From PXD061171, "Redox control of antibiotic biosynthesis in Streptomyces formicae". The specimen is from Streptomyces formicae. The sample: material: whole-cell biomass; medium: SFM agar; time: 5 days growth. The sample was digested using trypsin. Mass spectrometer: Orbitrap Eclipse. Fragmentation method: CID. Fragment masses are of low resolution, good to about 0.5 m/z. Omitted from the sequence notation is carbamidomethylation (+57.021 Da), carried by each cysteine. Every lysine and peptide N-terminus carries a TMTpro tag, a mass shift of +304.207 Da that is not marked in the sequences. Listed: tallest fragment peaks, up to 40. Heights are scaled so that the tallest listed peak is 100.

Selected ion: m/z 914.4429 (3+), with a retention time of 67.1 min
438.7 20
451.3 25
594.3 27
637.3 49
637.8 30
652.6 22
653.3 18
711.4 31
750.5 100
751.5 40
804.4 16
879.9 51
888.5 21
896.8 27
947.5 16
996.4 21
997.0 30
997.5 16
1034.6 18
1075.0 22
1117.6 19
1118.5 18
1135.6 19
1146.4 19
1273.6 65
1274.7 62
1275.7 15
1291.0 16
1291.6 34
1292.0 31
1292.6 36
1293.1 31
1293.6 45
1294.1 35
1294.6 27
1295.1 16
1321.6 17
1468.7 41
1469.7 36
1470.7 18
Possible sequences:
  CEPNAASTWFPSSDHPSDK | 99%
Modified residues: only the fixed ones | Precursor mass error: +0.7 ppm | Intensity explained: 54% | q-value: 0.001 | From protein: Aminopeptidase N (KY5_5634, A0A291QGC1) | Position in protein: 161-179 | Precursor neutral mass: 2740.307 Da | Specificity: one end was not made by the enzyme | Residues whose order the peaks leave open: C1-E2, P3-A6, P11-H15, P16-D18
Labelled peaks: 451.3: y_1 | 750.5: y_4 | 1273.6: y_9 | 637.3: y_9^2+ | 711.4: y_10^2+ | 1075.0: y_17^2+ | 594.3: b_2 | 947.5: b_6 | 1034.6: b_7 | 1135.6: b_8 | 1321.6: b_9 | 1468.7: b_10 | 996.4: b_15^2+ | 1146.4: b_18^2+ | 1117.6: b_8-18 | 652.6: b_9-18^2+ | 751.5: y_4 M+1 | 1274.7: y_9 M+1 | 1469.7: b_10 M+1